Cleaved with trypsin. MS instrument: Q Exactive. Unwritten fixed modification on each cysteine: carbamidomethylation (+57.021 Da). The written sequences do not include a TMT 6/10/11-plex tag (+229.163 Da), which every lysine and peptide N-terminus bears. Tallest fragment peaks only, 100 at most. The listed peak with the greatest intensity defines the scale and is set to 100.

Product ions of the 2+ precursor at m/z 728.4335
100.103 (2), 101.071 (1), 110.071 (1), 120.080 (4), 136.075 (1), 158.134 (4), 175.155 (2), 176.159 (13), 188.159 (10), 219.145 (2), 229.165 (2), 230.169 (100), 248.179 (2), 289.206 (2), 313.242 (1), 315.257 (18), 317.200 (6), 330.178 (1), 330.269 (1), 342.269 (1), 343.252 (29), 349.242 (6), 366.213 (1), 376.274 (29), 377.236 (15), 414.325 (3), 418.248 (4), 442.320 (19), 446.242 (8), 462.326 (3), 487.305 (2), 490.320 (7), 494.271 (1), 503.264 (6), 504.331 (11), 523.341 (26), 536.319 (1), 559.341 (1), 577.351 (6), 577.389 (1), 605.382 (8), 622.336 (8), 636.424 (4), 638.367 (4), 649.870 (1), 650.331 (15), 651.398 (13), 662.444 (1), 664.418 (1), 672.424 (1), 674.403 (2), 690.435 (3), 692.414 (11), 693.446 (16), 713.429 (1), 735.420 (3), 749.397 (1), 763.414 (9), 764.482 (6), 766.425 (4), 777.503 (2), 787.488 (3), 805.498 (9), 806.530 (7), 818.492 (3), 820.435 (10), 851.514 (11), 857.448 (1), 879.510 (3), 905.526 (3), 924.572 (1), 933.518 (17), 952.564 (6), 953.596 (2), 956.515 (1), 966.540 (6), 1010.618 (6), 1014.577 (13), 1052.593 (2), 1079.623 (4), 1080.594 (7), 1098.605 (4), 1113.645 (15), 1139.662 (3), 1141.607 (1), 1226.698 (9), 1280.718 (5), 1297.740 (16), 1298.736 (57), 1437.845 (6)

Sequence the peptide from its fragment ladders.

Neutral mass 1454.852 Da (precursor m/z 728.4335, 2+).

y ions, from the C-terminus, starting at water plus a proton (19.018):
y1 376.274: +357.256 = K(+229.16)
y2 523.341: +147.067 = F
y3 636.424: +113.083 = L/I
y4 693.446: +57.022 = G
y5 806.530: +113.084 = L/I
y6 953.596: +147.066 = F
y7 1010.618: +57.022 = G
y8 1139.662: +129.044 = E
MH+ minus the last y ion: 316.20 = S with the terminal +229.16

b ladder as read from the N-terminus, with a proton (1.007) as the base:
b1 317.200: +316.193 = S with the terminal +229.16
b2 446.242: +129.042 = E
b3 503.264: +57.022 = G
b4 650.331: +147.067 = F
b5 763.414: +113.083 = L/I
b6 820.435: +57.021 = G
b7 933.518: +113.083 = L/I
b8 1080.594: +147.076 = F
Difference between MH+ less water and the last b ion: 357.26 = K(+229.16)

So the match is SEGFIGLFK, and its mass works out to 1454.854 Da. The ladders do not distinguish L from I.

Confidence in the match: firm
Annotation: 230.169 -> cleaved tag | 376.274 -> y1+ | 523.341 -> y2+ | 933.518 -> b7+ | 693.446 -> y4+ | 650.331 -> b4+ | 820.435 -> b6+ | 763.414 -> b5+ | 446.242 -> b2+ | 622.336 -> a4+ | 806.530 -> y5+ | 1080.594 -> b8+ | 1010.618 -> y7+ | 503.264 -> b3+ | 317.200 -> b1+ | 120.080 -> Imm-F | 418.248 -> a2+ | 636.424 -> y3+ | 905.526 -> a7+ | 735.420 -> a5+ | 1139.662 -> y8+ | 289.206 -> a1+ | 953.596 -> y6+ | 1052.593 -> a8+